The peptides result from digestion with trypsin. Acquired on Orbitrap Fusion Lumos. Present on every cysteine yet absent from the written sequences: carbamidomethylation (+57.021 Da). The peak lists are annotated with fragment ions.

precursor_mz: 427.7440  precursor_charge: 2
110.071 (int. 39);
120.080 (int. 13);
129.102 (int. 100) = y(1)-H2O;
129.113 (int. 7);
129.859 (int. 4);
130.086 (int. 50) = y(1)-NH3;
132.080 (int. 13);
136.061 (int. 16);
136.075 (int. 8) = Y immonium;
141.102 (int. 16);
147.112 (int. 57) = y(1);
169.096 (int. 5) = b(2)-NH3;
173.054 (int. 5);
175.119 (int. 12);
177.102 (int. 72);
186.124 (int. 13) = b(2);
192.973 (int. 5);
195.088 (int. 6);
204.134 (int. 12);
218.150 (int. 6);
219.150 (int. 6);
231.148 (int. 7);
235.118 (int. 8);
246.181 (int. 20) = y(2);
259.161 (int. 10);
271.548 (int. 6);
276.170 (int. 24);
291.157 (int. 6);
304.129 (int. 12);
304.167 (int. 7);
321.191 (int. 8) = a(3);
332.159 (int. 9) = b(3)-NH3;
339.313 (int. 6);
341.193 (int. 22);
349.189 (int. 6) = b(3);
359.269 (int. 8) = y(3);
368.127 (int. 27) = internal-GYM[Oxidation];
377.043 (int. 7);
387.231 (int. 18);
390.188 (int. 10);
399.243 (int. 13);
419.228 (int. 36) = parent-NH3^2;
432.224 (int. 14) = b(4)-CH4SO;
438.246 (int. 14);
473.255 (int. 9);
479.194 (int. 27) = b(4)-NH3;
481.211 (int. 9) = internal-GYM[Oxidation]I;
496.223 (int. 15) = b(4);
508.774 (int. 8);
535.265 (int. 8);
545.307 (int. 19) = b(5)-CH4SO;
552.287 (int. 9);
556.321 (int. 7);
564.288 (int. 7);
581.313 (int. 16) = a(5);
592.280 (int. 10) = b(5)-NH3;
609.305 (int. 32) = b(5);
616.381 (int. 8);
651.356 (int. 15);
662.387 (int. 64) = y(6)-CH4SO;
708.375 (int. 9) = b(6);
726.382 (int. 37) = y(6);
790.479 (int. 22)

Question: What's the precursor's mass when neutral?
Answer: 853.473 Da, found by subtracting 1.00728 from the m/z and multiplying the difference by 2.

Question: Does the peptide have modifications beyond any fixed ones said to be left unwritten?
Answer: Yes, it bears oxidation on M4.

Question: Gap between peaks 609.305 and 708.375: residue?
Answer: Delta = 99.070; match: valine (V) (residue mass 99.068).

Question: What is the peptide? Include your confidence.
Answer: KGYM[Oxidation]IVK
Confidence in the match: 99%

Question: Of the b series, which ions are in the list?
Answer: b2, b3, b4, b5 and b6.

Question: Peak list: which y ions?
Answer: y1, y2, y3 and y6.